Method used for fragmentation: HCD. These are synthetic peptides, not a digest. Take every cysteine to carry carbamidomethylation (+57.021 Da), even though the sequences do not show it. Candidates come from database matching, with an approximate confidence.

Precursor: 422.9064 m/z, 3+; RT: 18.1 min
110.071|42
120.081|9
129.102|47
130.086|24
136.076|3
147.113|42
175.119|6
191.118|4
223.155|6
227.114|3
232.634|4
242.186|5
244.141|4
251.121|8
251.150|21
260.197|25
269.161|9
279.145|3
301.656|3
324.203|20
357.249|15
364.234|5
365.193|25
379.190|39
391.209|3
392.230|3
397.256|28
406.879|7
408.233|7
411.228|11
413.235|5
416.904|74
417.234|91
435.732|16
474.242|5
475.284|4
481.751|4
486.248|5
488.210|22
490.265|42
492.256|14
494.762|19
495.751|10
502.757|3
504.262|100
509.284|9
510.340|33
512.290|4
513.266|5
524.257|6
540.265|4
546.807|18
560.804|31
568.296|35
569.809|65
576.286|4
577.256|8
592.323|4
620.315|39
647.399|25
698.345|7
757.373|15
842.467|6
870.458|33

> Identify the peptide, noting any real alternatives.
SRFTQHIHLK
Reliability: 0.99

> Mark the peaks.
110.071 (immonium H), 120.081 (immonium F), 129.102 (y1-H2O), 130.086 (y1-NH3), 147.113 (y1), 223.155 (internal HI-CO), 227.114 (b2-NH3), 242.186 (y2-H2O), 244.141 (b2), 251.150 (internal HI), 260.197 (y2), 301.656 (b5-H2O(2+)), 324.203 (y5(2+)), 364.234 (internal IHL), 379.190 (b6(2+)), 391.209 (b3), 397.256 (y3), 416.904 (prec-H2O(3+)), 417.234 (prec-NH3(3+)), 435.732 (b7(2+)), 474.242 (b4-H2O), 492.256 (b4), 495.751 (b8-NH3(2+)), 504.262 (b8(2+)), 510.340 (y4), 512.290 (y8(2+)), 560.804 (b9(2+)), 592.323 (a5), 620.315 (b5), 647.399 (y5), 757.373 (b6), 842.467 (a7), 870.458 (b7)

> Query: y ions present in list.
y1, y2, y3, y4, y5 and y8.

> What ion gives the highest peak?
m/z 504.262 corresponds to b8(2+), i.e. the first 8 residues (SRFTQHIH), charge 2+.